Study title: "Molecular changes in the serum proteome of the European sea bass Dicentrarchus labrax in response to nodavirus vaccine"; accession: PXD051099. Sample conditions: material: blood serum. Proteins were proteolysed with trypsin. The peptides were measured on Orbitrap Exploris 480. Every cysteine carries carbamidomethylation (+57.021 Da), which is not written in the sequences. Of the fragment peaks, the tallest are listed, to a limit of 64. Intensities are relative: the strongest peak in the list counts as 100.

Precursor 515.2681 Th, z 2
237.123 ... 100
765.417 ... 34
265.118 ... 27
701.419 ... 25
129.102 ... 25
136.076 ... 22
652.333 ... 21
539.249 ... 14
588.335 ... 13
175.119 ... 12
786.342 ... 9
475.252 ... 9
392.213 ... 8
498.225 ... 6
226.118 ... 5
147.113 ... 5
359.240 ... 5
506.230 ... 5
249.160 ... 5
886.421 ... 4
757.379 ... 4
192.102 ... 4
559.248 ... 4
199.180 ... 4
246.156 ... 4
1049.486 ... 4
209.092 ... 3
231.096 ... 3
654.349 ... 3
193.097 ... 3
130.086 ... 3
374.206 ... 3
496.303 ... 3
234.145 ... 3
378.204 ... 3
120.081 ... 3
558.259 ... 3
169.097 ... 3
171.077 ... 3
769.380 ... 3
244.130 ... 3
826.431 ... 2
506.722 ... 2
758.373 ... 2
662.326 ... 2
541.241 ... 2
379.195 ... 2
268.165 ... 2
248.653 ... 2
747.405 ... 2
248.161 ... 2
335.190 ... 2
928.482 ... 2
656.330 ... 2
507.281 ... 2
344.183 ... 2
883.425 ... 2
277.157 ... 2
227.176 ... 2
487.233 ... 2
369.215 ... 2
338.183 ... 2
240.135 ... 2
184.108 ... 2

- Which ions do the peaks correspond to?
  147.113,y1 +K
234.145,y2 +S
335.190,y3 +T
392.213,y4 +G
539.249,y5 +M(ox)
652.333,y6 +I
765.417,y7 +L
928.482,y8 +Y
265.118,b2 +TY
378.204,b3 +L
883.425,b8
129.102,y1-H2O
130.086,y1-NH3
374.206,y4-H2O
475.252,y5-CH4SO
588.335,y6-CH4SO
701.419,y7-CH4SO
747.405,y7-H2O
237.123,a2
199.180,internal-LI-CO
227.176,internal-LI
249.160,internal-YL-CO
277.157,internal-YL
136.076,imm(Y)

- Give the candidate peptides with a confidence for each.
  TYLIM(ox)GTSK, secure, 99%

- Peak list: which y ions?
  y1, y2, y3, y4, y5, y6, y7 and y8.

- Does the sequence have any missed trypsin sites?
  Count: 0.

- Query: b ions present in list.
  b2, b3 and b8.